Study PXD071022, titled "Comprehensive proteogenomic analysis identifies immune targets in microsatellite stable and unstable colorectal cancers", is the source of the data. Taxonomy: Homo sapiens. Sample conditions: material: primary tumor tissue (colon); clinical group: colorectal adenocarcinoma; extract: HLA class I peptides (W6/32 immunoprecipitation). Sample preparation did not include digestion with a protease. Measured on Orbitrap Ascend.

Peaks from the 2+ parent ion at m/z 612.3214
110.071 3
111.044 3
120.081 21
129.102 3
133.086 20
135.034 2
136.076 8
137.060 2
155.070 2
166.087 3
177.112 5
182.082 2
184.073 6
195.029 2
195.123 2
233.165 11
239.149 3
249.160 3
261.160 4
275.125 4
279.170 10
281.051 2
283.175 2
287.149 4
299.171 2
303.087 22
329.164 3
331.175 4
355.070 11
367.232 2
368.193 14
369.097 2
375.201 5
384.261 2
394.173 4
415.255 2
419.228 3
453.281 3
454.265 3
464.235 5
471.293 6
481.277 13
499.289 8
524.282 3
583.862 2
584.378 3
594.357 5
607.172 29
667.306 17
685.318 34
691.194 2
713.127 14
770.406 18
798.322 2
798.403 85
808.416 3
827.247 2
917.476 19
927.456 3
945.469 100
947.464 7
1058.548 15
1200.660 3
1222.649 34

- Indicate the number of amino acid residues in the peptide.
  Peptide length = 10 residues.

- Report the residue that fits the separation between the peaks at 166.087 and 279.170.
  The two peaks differ by 113.083; this matches leucine or isoleucine (L/I), residue mass 113.084.

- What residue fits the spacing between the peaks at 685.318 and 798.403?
  It works out to 113.085, which fits leucine or isoleucine (L/I) (residue mass 113.084).

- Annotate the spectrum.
  166.087: y1+, 279.170: y2+, 275.125: b2+, 685.318: b6+, 798.403: b7+, 945.469: b8+, 1058.548: b9+, 261.160: y2-H2O+, 394.173: b3-H2O+, 667.306: b6-H2O+, 927.456: b8-H2O+, 464.235: b8-H2O++, 770.406: a7+, 917.476: a8+, 110.071: immonium H, 120.081: immonium F

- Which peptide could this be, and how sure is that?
  HHHSSVIFIF [almost certain]

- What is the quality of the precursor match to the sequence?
  Compared with the calculated m/z (612.3196), the error amounts to +2.9 ppm.